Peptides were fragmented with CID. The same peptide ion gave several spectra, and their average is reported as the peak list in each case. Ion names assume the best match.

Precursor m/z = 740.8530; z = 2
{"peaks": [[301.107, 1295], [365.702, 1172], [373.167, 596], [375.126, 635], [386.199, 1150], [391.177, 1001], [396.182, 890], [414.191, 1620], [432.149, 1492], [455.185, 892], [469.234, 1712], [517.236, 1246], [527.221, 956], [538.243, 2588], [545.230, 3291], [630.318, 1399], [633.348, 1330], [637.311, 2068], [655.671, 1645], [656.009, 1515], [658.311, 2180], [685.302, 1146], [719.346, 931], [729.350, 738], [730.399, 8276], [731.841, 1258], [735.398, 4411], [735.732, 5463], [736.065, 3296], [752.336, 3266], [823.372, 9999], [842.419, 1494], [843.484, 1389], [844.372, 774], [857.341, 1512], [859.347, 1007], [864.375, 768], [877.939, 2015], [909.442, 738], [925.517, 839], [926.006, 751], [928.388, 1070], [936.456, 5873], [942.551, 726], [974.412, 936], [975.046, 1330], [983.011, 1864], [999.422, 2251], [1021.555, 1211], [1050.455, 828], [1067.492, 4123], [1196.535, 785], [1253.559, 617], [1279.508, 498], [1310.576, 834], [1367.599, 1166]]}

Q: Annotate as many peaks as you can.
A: {"301.107": "internal GGGE", "373.167": "y3-H2O", "375.126": "internal GGEM", "386.199": "a5", "391.177": "y3", "396.182": "b5-H2O", "414.191": "b5", "517.236": "a6", "527.221": "b6-H2O", "538.243": "y4", "545.230": "b6", "630.318": "a7", "637.311": "y5", "658.311": "b7", "729.350": "b8", "731.841": "prec-H2O^2", "752.336": "y6", "823.372": "y7", "844.372": "b9", "936.456": "y8", "1067.492": "y9", "1196.535": "y10", "1253.559": "y11", "1310.576": "y12", "1367.599": "y13"}

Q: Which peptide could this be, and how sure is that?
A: LGGGEMIADVFEDK
Chance of being right: 0.99
Lower-ranked matches: none

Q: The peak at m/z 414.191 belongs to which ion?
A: mz=414.191; ion=b5; description=the first 5 residues (LGGGE), charge 1+

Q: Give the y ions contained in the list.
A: y3, y4, y5, y6, y7, y8, y9, y10, y11, y12 and y13.

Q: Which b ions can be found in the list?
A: b5, b6, b7, b8 and b9.